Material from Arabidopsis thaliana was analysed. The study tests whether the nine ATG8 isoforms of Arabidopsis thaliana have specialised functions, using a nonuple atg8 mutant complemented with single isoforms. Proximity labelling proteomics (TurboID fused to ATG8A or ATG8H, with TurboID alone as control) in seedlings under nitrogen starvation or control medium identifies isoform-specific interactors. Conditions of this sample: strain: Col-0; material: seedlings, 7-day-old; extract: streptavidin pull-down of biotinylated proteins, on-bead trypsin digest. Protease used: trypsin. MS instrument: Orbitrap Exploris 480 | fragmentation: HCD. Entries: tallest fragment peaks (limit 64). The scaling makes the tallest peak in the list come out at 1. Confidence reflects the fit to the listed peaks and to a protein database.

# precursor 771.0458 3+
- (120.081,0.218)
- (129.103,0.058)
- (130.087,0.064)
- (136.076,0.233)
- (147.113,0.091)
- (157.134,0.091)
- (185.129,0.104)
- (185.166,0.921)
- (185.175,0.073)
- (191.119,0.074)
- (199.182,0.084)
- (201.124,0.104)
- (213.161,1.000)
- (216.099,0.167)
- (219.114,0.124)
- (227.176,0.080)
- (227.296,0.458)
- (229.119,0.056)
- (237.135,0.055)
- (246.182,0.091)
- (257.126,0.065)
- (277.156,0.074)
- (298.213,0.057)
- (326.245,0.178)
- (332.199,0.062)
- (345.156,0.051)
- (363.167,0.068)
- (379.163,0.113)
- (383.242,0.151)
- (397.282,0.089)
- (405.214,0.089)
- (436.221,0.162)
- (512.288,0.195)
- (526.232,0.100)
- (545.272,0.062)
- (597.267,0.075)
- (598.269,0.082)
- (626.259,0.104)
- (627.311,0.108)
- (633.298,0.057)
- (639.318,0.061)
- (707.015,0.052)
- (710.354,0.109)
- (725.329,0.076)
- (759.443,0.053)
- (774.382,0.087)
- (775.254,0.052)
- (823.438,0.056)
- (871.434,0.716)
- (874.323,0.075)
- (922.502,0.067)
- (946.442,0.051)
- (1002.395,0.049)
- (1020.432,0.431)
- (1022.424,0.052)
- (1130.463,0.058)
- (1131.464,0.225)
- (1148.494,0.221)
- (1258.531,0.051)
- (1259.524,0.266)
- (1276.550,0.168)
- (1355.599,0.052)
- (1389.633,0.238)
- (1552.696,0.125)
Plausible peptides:
1) VLIAFSQYLQQC[Methylthio]PFDEHVK, probability 99%
Calculated monoisotopic mass: 2310.1177 Da | Mass error: -0.9 ppm | Explained intensity: 83% | Bonds covered: 15 of 18 | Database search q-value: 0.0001 | Organism: Bos taurus | Neutral mass: 2310.116 Da | Residues whose order the peaks leave open: V1-L2, F5-Q7
Identified fragments: immonium F 120.08, y1-18 129.10, y1-17 130.09, immonium Y 136.08, y1 147.11, internal IA-28 157.13, internal IA 185.13, a2 185.17, internal AF-28 191.12, internal LI-28 199.18, b2 213.16, internal SQ 216.10, internal AF 219.11, internal LI 227.18, internal HV 237.14, y2 246.18, internal QQ 257.13, internal YL 277.16, internal LIA 298.21, b3 326.25, internal IAF 332.20, internal FSQ-18 345.16, internal FSQ 363.17, internal SQY 379.16, y3 383.24, b4 397.28, internal QYL 405.21, y7^2+ 436.22, y4 512.29, internal FSQY 526.23, internal PFDEH 626.26, y5 627.31, internal PFDEHV 725.33, b7 759.44, y6 774.38, y7 871.43, b8 922.50, y8 1020.43, y9-17 1131.46, y9 1148.49, y10-18 1258.53, y10-17 1259.52, y10 1276.55, y11 1389.63, y12 1552.70